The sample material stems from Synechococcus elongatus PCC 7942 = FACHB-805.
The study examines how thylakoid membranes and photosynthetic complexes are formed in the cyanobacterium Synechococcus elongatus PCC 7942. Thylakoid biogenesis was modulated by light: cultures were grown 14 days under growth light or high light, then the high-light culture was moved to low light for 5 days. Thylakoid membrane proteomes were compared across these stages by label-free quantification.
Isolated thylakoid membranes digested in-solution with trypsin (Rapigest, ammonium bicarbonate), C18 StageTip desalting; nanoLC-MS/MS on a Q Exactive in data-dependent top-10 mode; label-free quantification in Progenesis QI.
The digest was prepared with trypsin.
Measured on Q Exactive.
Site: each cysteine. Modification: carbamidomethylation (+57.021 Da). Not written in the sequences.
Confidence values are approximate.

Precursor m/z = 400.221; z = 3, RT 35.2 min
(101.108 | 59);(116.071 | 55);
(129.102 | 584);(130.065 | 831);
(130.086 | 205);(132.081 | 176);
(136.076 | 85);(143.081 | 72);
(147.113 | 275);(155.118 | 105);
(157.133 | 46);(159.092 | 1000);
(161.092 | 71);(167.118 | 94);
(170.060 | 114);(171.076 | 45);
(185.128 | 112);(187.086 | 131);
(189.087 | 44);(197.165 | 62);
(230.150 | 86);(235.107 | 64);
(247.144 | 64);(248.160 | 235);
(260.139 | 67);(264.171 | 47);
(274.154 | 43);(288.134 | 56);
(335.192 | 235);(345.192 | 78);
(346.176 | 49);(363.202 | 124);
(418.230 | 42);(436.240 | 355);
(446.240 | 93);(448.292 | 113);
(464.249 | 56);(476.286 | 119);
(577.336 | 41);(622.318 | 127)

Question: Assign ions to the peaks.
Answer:
- 147.113: y1
- 248.160: y2
- 335.192: y3
- 436.240: y4
- 622.318: y5
- 363.202: b3
- 476.286: b4
- 577.336: b5
- 129.102: y1-H2O
- 130.086: y1-NH3
- 230.150: y2-H2O
- 116.071: y2-NH3++
- 418.230: y4-H2O
- 274.154: b2-H2O
- 345.192: b3-H2O
- 346.176: b3-NH3
- 101.108: a1
- 264.171: a2
- 448.292: a4
- 157.133: int. AI-CO
- 161.092: int. TS-CO
- 171.076: int. TS-H2O
- 185.128: int. AI
- 189.087: int. TS
- 235.107: int. YA
- 260.139: int. TW-CO
- 288.134: int. TW
- 136.076: imm Y

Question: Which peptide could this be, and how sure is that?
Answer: KYAITWTSTK
Confidence in the match: near certain